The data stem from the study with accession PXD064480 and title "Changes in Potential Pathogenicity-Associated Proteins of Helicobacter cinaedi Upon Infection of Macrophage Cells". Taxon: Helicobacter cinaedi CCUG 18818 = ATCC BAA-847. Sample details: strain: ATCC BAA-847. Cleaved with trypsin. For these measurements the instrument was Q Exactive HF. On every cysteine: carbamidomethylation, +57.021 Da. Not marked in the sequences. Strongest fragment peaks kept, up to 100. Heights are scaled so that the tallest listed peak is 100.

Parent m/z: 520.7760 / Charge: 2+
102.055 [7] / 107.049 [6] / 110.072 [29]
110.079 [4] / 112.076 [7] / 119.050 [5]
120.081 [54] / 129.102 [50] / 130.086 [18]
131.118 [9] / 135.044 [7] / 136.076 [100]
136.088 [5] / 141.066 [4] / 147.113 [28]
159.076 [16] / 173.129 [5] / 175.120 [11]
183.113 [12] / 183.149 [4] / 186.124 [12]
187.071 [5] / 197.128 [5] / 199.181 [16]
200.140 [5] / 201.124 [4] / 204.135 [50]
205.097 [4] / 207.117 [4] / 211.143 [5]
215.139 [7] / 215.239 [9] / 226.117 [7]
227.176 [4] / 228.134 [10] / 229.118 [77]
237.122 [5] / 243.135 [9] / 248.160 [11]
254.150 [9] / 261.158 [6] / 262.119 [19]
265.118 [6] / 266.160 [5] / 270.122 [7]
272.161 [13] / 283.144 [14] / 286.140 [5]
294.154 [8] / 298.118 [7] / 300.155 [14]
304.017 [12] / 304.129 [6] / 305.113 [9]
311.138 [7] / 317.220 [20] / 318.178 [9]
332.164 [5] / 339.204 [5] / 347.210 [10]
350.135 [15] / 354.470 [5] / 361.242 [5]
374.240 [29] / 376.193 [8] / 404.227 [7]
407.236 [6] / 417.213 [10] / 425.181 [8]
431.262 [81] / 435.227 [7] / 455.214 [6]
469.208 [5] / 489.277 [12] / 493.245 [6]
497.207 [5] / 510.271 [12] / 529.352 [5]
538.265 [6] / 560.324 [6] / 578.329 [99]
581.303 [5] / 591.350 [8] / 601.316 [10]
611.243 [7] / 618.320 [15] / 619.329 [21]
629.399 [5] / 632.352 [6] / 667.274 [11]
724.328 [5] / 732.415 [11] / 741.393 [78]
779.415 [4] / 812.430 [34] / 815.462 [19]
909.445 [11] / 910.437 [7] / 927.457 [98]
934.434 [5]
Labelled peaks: immonium F = 120.081, y1-H2O = 129.102, y1-NH3 = 130.086, immonium Y = 136.076, y1 = 147.113, N(+0.98)A-CO internal = 159.076, y2-H2O = 186.124, N(+0.98)A internal = 187.071, a2 = 201.124, y2 = 204.135, FG internal = 205.097, GGL internal = 228.134, b2 = 229.118, FGG internal = 262.119, a3 = 272.161, YF-CO internal = 283.144, b3 = 300.155, YF internal = 311.138, y3 = 317.220, N(+0.98)AY internal = 350.135, y4 = 374.240, YFGG internal = 425.181, y5 = 431.262, y6 = 578.329, b7 = 724.328, y7 = 741.393, y8 = 812.430, y9-NH3 = 910.437, y9 = 927.457
Potential peptides:
  LN(+0.98)AYFGGLGK (prob. 0.99)
Mods: deamidation on N2
Formula: C49H73N11O14
Calculated monoisotopic mass: 1039.5338 Da
Mass error: +3.5 ppm
Matched intensity: 63%
Cleavages seen: 9 of 9
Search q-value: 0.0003
Measured neutral mass: 1039.537 Da